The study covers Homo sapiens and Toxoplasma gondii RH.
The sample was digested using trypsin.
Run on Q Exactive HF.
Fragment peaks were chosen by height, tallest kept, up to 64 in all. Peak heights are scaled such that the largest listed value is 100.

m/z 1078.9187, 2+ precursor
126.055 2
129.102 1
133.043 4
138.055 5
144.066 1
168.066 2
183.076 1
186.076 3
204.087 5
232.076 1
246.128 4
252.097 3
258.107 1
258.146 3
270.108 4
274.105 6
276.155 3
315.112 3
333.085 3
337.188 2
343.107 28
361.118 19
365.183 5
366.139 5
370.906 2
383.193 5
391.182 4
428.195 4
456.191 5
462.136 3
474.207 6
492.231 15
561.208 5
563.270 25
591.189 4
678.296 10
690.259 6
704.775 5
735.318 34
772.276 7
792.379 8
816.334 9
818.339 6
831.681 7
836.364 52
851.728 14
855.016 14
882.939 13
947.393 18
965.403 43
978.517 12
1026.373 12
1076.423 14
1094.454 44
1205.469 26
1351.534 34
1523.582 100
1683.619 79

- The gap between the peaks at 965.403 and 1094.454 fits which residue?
  The residue mass of glutamate (E) is 129.043, which matches the gap of 129.051.

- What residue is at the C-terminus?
  Lysine (K)

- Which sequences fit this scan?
  EAC[Carbamidomethyl]IC[Carbamidomethyl]GDEQEETGDATDEK
Probability: 0.99

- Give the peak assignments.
  y2+ = 276.155, y3+ = 391.182, y4+ = 492.231, y5+ = 563.270, y6+ = 678.296, y7+ = 735.318, y8+ = 836.364, y9+ = 965.403, y10+ = 1094.454, y12+ = 1351.534, y14+ = 1523.582, y15+ = 1683.619, b3+ = 361.118, b4+ = 474.207, y1-H2O+ = 129.102, y2-H2O+ = 258.146, y8-H2O+ = 818.339, y9-H2O+ = 947.393, y10-H2O+ = 1076.423, y11-NH3+ = 1205.469, b2-H2O+ = 183.076, b3-H2O+ = 343.107, b4-H2O+ = 456.191, int(AC[Carbamidomethyl]) = 232.076, int(EQ) = 258.107, int(TGD) = 274.105, int(C[Carbamidomethyl]GD) = 333.085, imm(C(cam)) = 133.043

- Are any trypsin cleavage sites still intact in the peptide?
  No missed sites.